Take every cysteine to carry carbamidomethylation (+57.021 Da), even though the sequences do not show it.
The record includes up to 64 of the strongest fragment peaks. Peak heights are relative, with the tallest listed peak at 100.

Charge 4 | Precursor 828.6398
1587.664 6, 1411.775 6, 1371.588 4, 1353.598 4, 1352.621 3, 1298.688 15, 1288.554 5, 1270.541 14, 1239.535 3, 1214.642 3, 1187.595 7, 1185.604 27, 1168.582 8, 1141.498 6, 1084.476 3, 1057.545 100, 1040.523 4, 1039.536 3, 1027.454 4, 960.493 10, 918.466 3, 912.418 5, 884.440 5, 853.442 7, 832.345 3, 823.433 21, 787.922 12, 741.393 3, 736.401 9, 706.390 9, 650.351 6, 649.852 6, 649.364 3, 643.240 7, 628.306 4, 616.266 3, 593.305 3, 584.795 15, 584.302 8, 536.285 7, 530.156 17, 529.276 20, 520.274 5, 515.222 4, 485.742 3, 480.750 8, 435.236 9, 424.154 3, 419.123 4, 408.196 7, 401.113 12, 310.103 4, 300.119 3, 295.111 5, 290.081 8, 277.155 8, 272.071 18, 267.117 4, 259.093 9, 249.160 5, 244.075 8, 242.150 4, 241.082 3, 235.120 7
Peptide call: ECEEIIRN[+0.9840]GGETSEMYLIQPHSSITPYR selected as M+1
Probability correct: 90%
Mods: deamidation on N8
Bonds covered: 15 of 27
Peak annotations:
- 235.120: internal-PH
- 241.082: internal-EE-H2O
- 242.150: internal-IQ
- 249.160: internal-YL-CO
- 259.093: internal-EE
- 267.117: internal-MY-CO
- 272.071: b(2)-H2O
- 277.155: internal-YL
- 290.081: b(2)
- 295.111: internal-MY
- 401.113: b(3)-H2O
- 408.196: internal-MYL
- 419.123: b(3)
- 424.154: internal-EMY
- 435.236: y(3)
- 480.750: y(8) 2+
- 520.274: y(9)-H2O 2+
- 529.276: y(9) 2+
- 530.156: b(4)-H2O
- 536.285: y(4)
- 584.302: y(10)-H2O 2+
- 584.795: y(10)-NH3 2+
- 593.305: y(10) 2+
- 643.240: b(5)-H2O
- 649.364: y(5)
- 649.852: y(11) 2+
- 650.351: y(11) 2+ 13C
- 706.390: y(12) 2+
- 736.401: y(6)
- 787.922: y(13) 2+
- 823.433: y(7)
- 853.442: y(14) 2+
- 960.493: y(8)
- 1027.454: b(8)-H2O
- 1039.536: y(9)-H2O
- 1040.523: y(9)-NH3
- 1057.545: y(9)
- 1084.476: b(9)-H2O
- 1141.498: b(10)-H2O
- 1168.582: y(10)-NH3
- 1185.604: y(10)
- 1270.541: b(11)-H2O
- 1288.554: b(11)
- 1298.688: y(11)
- 1371.588: b(12)-H2O
- 1411.775: y(12)
- 1587.664: b(14)-H2O

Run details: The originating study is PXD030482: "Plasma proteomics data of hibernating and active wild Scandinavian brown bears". Source organism: Ursus arctos arctos. The sample: material: blood plasma (EDTA); extract: 50K MWCO filter permeate. Proteins were digested with trypsin. Instrument and fragmentation method: Q Exactive HF, HCD.